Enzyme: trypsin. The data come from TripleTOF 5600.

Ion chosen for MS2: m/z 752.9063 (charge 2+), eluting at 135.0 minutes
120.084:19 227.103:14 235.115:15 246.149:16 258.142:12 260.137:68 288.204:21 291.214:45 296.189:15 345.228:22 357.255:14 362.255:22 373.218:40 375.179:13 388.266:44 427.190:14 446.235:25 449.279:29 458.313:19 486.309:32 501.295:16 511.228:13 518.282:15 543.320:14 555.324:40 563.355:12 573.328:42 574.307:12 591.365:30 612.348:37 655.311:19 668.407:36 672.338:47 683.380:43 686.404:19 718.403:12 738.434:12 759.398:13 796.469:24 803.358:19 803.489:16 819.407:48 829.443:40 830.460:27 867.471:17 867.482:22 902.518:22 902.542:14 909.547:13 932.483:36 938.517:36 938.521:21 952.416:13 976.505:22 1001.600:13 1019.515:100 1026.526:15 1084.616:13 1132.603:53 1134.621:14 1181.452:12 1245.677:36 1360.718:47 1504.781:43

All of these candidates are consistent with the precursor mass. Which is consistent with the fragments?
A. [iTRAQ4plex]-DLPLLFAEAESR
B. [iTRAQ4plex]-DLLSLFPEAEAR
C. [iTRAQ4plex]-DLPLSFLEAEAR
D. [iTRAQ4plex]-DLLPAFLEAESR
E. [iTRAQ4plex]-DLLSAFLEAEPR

Selected: B, [iTRAQ4plex]-DLLSLFPEAEAR. Number of matched b and y ions: 5 for A, 11 for B, 6 for C, 6 for D and 8 for E.

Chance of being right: 99%
Peak identities: 120.084 = imm F, 227.103 = int. PE, 260.137 = b1, 345.228 = a2, 373.218 = b2, 446.235 = y4, 458.313 = a3, 486.309 = b3, 555.324 = b4-H2O, 573.328 = b4, 655.311 = y6-NH3, 668.407 = b5-H2O, 672.338 = y6, 819.407 = y7, 932.483 = y8, 1019.515 = y9, 1132.603 = y10, 1245.677 = y11